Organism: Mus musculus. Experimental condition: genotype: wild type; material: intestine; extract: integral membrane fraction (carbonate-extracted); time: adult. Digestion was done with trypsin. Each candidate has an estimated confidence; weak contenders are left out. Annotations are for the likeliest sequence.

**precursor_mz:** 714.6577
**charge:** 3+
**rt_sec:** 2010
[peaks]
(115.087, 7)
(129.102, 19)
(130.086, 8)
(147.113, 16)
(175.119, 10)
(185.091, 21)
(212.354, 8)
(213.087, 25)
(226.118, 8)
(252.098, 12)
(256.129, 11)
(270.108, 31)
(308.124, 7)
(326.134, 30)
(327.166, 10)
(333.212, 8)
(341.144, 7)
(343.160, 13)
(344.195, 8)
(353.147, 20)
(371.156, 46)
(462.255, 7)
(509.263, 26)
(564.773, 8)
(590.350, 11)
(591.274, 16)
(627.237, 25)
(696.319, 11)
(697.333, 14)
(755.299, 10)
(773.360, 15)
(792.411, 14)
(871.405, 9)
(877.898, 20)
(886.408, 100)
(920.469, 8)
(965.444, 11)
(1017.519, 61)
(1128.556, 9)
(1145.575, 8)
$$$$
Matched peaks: 129.102 y1-H2O, 130.086 y1-NH3, 147.113 y1, 185.091 a2, 213.087 b2, 226.118 internal QP, 252.098 b3-H2O, 256.129 internal PGT, 270.108 b3, 333.212 y3, 341.144 internal PEN, 343.160 a4, 353.147 b4-H2O, 371.156 b4, 462.255 y4, 509.263 y9++, 590.350 y5, 627.237 internal PENGND, 773.360 y14++, 792.411 y7, 877.898 y16-NH3++, 886.408 y16++, 920.469 y8, 965.444 y18++, 1017.519 y9, 1128.556 y10-NH3, 1145.575 y10
Sequence: DPGTPENGNDQPQSDKESVK (prob. 99%)
PTMs: none
Molecular formula: C86H136N26O38
Error: +0.2 ppm
Bonds covered: 12 of 19